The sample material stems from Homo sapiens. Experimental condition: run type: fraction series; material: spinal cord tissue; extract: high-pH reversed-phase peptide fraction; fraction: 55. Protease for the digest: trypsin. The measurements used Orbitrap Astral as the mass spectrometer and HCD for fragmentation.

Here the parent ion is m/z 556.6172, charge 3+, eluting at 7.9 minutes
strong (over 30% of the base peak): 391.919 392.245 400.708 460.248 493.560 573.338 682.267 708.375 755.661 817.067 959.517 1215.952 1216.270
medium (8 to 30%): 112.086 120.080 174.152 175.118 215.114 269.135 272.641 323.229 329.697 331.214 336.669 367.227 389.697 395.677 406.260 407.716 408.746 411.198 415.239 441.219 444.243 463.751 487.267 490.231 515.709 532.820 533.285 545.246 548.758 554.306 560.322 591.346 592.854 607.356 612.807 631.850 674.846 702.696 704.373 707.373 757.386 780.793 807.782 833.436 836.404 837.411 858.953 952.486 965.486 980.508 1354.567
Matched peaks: 175.118 is y1 +R, 331.214 is y3 +VG, 460.248 is y4 +E, 573.338 is y5 +I, 704.373 is y6 +M, 392.245 is b1 +(tmtpro)-S, 707.373 is b3 +WE, 836.404 is b4 +E, 215.114 is y2-17, 407.716 is y7-18^2+, 560.322 is b2-18, 112.086 is immonium R-17
First choice: (tmtpro)-SWEEQMIEVGR (0.99)
Formula: C66[13C]7H115N17[15N]2O23S | Theoretical neutral mass: 1666.8309 Da | Share of listed intensity explained: 22% | Cleavages seen: 8 of 10 | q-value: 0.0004 | Species: Homo sapiens | Order not shown by the fragments: W2-E3, V9-G10